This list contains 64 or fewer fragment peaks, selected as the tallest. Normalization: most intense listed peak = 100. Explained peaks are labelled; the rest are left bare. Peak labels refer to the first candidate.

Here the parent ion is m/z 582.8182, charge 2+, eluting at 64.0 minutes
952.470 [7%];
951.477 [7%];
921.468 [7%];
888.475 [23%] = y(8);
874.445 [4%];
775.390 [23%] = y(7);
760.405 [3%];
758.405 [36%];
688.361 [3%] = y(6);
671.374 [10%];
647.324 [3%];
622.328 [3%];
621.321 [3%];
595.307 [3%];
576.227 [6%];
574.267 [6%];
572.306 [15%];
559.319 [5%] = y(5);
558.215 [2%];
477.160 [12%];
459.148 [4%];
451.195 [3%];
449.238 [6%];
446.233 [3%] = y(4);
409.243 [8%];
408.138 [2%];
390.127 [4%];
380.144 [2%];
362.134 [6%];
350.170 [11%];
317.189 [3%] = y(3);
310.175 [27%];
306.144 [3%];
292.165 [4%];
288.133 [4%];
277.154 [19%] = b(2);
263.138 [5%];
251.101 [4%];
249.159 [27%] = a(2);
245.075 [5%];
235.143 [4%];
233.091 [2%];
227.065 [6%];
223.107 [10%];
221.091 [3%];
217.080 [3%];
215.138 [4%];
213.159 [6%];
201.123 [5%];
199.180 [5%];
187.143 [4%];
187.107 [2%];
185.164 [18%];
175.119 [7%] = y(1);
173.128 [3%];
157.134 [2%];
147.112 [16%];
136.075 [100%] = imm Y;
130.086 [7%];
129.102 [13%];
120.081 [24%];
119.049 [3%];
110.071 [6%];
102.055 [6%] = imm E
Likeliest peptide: YLISELEAAR (confidence 0.99)
PTMs: none; Elemental formula: C52H85N13O17; Theoretical neutral mass: 1163.6186 Da; Taxon: Homo sapiens; Precursor neutral mass: 1163.622 Da; Specificity: one end was not made by the enzyme; Residues the ladder does not order: Y1-L2

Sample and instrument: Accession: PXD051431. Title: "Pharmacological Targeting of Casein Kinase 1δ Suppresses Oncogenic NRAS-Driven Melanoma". Sample origin: Homo sapiens. The digest was prepared with trypsin. Which instrument and fragmentation? Q Exactive and HCD.